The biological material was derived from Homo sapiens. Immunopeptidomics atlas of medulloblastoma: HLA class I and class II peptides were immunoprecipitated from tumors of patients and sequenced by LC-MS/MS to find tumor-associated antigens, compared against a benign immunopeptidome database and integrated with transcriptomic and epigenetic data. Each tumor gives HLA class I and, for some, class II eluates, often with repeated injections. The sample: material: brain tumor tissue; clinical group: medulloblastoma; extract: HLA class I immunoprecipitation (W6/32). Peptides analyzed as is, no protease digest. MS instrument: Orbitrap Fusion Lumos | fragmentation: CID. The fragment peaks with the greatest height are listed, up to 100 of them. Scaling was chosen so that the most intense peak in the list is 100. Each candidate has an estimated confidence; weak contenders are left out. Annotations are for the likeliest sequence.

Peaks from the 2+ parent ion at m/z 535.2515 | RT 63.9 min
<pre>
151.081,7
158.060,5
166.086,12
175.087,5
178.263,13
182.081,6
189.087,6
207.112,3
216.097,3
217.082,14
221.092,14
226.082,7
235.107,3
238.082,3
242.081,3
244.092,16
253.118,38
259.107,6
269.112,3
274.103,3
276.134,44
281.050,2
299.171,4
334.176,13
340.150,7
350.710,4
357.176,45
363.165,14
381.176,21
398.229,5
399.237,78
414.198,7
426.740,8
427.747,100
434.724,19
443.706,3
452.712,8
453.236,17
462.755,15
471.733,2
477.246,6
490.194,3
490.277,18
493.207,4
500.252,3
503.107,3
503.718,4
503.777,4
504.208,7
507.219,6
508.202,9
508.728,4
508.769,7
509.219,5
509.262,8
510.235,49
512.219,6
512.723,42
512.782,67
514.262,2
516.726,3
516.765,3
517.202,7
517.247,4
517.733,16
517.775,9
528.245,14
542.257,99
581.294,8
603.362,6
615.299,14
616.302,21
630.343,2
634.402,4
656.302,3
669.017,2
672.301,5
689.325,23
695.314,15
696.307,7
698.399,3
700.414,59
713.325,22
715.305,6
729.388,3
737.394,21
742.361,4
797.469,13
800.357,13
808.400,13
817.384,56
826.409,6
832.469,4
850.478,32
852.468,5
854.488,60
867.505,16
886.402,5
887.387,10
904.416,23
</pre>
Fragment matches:
m/z 166.086: y1
m/z 253.118: y2
m/z 381.176: y3
m/z 528.245: y4
m/z 656.302: y5
m/z 713.325: y6
m/z 826.409: y7
m/z 244.092: b2
m/z 357.176: b3
m/z 414.198: b4
m/z 542.257: b5
m/z 689.325: b6
m/z 817.384: b7
m/z 904.416: b8
m/z 235.107: y2-H2O
m/z 363.165: y3-H2O
m/z 510.235: y4-H2O
m/z 695.314: y6-H2O
m/z 808.400: y7-H2O
m/z 226.082: b2-H2O
m/z 340.150: b3-NH3
m/z 672.301: b6-NH3
m/z 800.357: b7-NH3
m/z 886.402: b8-H2O
m/z 887.387: b8-NH3
m/z 216.097: a2
m/z 514.262: a5
m/z 299.171: IGQ internal
Candidate: NEIGQFQSF (confident)
Intensity explained: 36% | Backbone bonds with an ion: 7 of 8 | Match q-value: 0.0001 | Organism: Homo sapiens